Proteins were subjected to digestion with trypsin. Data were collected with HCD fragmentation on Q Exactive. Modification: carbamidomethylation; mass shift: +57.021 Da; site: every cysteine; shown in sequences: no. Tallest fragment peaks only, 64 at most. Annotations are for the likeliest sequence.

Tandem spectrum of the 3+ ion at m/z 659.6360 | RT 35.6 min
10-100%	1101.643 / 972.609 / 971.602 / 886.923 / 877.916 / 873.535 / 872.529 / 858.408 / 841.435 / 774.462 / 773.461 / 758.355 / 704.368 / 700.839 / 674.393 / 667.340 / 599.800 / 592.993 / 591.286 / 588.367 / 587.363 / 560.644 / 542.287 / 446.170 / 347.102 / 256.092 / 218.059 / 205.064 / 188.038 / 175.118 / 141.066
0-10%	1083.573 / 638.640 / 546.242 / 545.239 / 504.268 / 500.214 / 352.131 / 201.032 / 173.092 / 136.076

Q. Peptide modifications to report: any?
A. Yes - oxidation on M2 and a diglycine remnant of ubiquitin on K10.

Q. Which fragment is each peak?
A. 175.12: y1 | 591.29: y5 | 704.37: y6 | 841.44: y7 | 1083.57: y8 | 542.29: y8(2+) | 599.80: y9(2+) | 700.84: y11(2+) | 758.36: y12(2+) | 858.41: y14(2+) | 886.92: y15(2+) | 205.06: b2 | 877.92: y15-18(2+) | 141.07: b2-64

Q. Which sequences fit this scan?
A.
1. GM(ox)GSLDAMDK(gg)HLSSQNR (prob. 99%)

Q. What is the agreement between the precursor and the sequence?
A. Compared with the calculated m/z (659.6353), the error amounts to +1.1 ppm.

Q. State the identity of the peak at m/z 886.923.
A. m/z 886.923 is y15(2+): the last 15 residues (GSLDAMDKHLSSQNR), charge 2+.

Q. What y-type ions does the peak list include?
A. y1, y5, y6, y7, y8, y9, y11, y12, y14 and y15.

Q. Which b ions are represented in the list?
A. b2.